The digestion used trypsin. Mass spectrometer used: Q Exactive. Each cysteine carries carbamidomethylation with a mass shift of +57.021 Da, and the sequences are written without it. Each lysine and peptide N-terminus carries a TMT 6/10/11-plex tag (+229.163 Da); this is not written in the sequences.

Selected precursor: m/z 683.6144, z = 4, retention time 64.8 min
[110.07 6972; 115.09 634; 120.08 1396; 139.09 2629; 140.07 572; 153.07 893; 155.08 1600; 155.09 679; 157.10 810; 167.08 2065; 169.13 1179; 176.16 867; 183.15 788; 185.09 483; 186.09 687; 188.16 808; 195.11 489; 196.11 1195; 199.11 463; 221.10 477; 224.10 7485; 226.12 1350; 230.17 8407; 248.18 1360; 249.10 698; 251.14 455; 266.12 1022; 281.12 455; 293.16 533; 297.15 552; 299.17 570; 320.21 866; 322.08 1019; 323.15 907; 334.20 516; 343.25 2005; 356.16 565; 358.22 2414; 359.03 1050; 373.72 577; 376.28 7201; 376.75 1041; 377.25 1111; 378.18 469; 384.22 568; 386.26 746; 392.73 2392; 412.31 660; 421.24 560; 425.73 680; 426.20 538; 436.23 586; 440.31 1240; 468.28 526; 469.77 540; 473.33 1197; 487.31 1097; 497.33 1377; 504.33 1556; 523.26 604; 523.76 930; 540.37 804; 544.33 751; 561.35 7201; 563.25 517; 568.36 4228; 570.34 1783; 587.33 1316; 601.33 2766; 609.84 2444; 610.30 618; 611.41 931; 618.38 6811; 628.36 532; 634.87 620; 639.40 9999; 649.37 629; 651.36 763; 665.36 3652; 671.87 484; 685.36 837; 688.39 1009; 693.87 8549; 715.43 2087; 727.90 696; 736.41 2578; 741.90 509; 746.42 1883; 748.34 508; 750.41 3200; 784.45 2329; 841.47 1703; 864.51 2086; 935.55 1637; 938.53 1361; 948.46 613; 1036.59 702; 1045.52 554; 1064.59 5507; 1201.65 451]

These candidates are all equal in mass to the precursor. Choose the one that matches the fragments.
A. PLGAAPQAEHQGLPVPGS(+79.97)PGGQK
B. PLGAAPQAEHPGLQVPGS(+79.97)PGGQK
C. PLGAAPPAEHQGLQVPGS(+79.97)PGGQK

Option: A; peptide: PLGAAPQAEHQGLPVPGS(+79.97)PGGQK. Looking at matched b and y ions, we get 18 for A, 15 for B and 10 for C.

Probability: 0.99
Assignments: Imm-H 110.07 | PG internal 155.08 | QG internal 186.09 | PQ internal 226.12 | intact tag 230.17 | HQ internal 266.12 | APQ internal 297.15 | QGL internal 299.17 | PGS(+79.97) internal 322.08 | HQG internal 323.15 | y5^2+ 358.22 | y1 376.28 | y6-98^2+ 392.73 | a2 412.31 | y7-98^2+ 421.24 | PQAE internal 426.20 | HQGL internal 436.23 | b2 440.31 | y8-98^2+ 469.77 | y2-17 487.31 | b3 497.33 | y2 504.33 | a4 540.37 | y3-17 544.33 | y3 561.35 | PQAEH internal 563.25 | b4 568.36 | b10^2+ 601.33 | a5 611.41 | y4 618.38 | b5 639.40 | b11^2+ 665.36 | b12-17^2+ 685.36 | b12^2+ 693.87 | y5 715.43 | b13-17^2+ 741.90 | b13^2+ 750.41 | y6-98 784.45 | y7-98 841.47 | b7 864.51 | b8 935.55 | y8-98 938.53 | a9 1036.59 | b9 1064.59 | b10 1201.65